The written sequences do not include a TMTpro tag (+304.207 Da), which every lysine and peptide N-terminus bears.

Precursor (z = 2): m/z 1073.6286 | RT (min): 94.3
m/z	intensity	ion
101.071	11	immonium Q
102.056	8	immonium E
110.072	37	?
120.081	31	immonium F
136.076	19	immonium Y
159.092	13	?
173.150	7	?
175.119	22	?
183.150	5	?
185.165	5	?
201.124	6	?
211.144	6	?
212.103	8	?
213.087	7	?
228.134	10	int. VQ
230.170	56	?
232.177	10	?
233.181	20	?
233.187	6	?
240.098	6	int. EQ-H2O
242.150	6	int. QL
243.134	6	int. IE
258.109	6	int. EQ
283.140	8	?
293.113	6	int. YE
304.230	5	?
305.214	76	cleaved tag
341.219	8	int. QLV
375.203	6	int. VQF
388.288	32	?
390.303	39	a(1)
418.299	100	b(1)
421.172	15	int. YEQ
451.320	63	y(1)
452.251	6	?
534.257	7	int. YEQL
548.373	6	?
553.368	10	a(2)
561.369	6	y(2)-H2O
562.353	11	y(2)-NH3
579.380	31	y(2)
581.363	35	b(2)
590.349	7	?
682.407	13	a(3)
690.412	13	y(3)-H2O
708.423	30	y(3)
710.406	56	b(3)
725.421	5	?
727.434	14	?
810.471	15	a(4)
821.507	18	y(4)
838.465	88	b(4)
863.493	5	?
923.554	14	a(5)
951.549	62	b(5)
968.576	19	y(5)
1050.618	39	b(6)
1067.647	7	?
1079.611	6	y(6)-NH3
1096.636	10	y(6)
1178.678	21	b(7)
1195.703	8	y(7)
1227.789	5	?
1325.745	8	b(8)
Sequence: LYEQLVQFIEQK 99%
Modified residues: only the fixed ones
Elemental formula: C88[13C]14H162N18[15N]4O27
Error: +4.5 ppm
Explained intensity: 75%
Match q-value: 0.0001
Measured neutral mass: 2145.243 Da
Order not shown by the fragments: none

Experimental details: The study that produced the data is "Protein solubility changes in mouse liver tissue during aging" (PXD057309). Sample origin: Mus musculus. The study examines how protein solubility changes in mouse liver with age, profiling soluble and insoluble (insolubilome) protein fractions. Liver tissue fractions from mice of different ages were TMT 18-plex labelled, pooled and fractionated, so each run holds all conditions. Sample conditions: run type: fraction series; material: liver; fraction: 15. Enzymatic digestion was performed using trypsin. Mass spectrometer Orbitrap Exploris 480, fragmentation HCD.